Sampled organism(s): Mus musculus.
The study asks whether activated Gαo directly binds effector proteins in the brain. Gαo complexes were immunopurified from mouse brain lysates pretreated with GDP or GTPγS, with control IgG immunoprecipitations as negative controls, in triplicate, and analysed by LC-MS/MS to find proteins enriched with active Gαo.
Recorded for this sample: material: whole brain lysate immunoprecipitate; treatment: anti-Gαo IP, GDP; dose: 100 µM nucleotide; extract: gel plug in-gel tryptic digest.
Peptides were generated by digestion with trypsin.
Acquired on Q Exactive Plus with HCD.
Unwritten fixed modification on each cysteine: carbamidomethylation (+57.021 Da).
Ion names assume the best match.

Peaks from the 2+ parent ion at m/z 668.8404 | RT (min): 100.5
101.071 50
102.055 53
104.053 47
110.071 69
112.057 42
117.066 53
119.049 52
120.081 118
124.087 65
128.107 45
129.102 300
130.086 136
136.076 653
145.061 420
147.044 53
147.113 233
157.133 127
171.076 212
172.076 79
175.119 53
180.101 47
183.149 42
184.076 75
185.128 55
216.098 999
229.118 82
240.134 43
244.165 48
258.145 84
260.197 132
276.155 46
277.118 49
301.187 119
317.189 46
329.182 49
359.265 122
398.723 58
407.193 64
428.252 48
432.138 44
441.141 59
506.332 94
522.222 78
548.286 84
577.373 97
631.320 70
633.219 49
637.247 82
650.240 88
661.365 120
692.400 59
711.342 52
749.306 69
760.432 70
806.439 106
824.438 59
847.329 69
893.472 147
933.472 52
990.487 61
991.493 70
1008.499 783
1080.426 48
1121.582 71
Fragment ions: 147.113 (y1 +K); 260.197 (y2 +L); 359.265 (y3 +V); 506.332 (y4 +F); 577.373 (y5 +A); 692.400 (y6 +D); 806.439 (y7 +N); 893.472 (y8 +S); 1008.499 (y9 +N[Deamidated]); 1121.582 (y10 +L); 145.061 (b2 +SG); 216.098 (b3 +A); 329.182 (b4 +L); 129.102 (y1-H2O); 130.086 (y1-NH3); 990.487 (y9-H2O); 117.066 (a2); 301.187 (a4); 157.133 (internal-AL-CO); 185.128 (internal-AL); 229.118 (internal-LN[Deamidated]); 432.138 (internal-N[Deamidated]SND); 120.081 (imm. F); 991.493 (y9-H2O isotope)
Top candidate: SGALN[Deamidated]SNDAFVLK
Reliability: secure, 99%
Chemical formula: C58H93N15O21
Mass error: -0.6 ppm
Matched intensity: 59%
Organism: Mus musculus
Neutral mass: 1335.666 Da
Residues whose order the peaks leave open: S1-G2